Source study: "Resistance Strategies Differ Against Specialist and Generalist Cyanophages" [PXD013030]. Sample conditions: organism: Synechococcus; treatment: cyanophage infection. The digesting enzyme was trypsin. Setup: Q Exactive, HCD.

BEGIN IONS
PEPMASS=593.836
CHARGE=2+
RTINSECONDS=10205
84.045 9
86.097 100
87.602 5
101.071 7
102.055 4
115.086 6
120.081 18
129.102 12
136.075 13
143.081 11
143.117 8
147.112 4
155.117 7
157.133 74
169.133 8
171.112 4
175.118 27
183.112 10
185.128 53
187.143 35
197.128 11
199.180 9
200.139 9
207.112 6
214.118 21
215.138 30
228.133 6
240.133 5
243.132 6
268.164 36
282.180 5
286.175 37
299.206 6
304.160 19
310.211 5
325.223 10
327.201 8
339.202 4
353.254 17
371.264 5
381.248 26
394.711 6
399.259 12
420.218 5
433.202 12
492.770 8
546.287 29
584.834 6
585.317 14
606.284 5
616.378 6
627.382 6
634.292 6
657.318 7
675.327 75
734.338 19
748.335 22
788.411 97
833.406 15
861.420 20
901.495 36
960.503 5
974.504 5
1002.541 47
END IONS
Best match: ALTLIELEER (confidence 99%)
Modifications: none; Formula: C52H91N13O18; Monoisotopic mass: 1185.6605 Da; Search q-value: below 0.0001; Order taken from the database: A1-L2
Fragment matches: y1 at 175.118, y2 at 304.160, y3 at 433.202, y4 at 546.287, y5 at 675.327, y6 at 788.411, y6^2 at 394.711, y7 at 901.495, y8 at 1002.541, b2 at 185.128, b3 at 286.175, b4 at 399.259, y5-H2O at 657.318, y8-H2O^2 at 492.770, b3-H2O at 268.164, b4-H2O at 381.248, a2 at 157.133, a4 at 371.264, p-H2O^2 at 584.834, p-NH3^2 at 585.317, int. LT-CO at 187.143, int. LT-H2O at 197.128, int. LT at 215.138, int. IE at 243.132, immonium E-H2O at 84.045, immonium L/I at 86.097, immonium E at 102.055